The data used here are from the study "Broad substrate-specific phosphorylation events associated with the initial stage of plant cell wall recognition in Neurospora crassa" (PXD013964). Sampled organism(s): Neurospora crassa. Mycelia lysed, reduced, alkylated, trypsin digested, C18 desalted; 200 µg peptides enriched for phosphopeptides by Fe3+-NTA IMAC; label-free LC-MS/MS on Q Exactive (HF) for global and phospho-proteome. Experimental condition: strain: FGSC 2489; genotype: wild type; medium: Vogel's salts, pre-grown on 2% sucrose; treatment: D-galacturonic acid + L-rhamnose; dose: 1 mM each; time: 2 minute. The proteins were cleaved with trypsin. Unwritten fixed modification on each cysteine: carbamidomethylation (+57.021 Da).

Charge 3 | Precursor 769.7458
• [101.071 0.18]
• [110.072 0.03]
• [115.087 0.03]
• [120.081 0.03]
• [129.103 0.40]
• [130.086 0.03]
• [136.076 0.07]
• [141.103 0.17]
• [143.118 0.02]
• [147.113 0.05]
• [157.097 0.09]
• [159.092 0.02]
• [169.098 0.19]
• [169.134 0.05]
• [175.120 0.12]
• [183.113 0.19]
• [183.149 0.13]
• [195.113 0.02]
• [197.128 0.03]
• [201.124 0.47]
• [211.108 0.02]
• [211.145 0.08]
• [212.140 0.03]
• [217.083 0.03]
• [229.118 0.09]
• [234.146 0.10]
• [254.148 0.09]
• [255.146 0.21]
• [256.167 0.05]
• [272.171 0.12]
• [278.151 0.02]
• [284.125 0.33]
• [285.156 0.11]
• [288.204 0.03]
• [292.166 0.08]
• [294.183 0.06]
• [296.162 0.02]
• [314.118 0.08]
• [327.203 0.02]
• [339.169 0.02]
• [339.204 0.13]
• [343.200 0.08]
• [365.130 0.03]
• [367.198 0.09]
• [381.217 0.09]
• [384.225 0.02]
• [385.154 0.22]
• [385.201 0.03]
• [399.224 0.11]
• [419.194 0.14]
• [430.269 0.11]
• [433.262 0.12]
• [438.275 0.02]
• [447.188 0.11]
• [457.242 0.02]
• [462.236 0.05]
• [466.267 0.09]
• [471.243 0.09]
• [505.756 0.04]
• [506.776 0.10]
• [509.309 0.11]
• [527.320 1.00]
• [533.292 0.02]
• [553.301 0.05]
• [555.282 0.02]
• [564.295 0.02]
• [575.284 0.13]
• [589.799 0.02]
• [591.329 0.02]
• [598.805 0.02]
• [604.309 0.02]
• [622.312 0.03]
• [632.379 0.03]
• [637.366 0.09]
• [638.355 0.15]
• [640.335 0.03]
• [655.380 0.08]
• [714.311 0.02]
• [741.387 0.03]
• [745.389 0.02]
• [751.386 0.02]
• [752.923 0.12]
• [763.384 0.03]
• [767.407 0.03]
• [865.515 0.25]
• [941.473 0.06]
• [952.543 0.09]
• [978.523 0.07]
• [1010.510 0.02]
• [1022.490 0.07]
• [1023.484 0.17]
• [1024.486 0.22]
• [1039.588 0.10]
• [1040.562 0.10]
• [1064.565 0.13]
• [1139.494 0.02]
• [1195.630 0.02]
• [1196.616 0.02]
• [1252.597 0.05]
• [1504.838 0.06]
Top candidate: EVPADYKPPTAVSSPIQPPVSK - highly likely, 90%
PTMs: none; Chemical formula: C105H167N25O33; Precursor error: -0.1 ppm; Share of listed intensity explained: 53%; Protein match: Coronin (crn, Q7RXM4); Position in protein: 405-426; Taxon: Neurospora crassa; Precursor neutral mass: 2306.216 Da
Explained peaks:
147.113	y1 +K
234.146	y2 +S
430.269	y4 +PV
527.320	y5 +P
655.380	y6 +Q
865.515	y8 +PI
433.262	y8^2
952.543	y9 +S
1039.588	y10 +S
1504.838	y15
752.923	y15^2
229.118	b2 +EV
129.103	y1-18
130.086	y1-17
509.309	y5-18
637.366	y6-18
638.355	y6-17
211.108	b2-18
201.124	a2
278.151	PPT-18 internal
284.125	PAD internal
294.183	PPV internal
296.162	PPT internal
339.204	PIQ internal
367.198	PPTA internal
381.217	PPVS internal
447.188	PADY internal
466.267	PPTAV internal
553.301	PPTAVS internal
575.284	PADYK internal
632.379	PIQPPV internal
101.071	immonium Q
136.076	immonium Y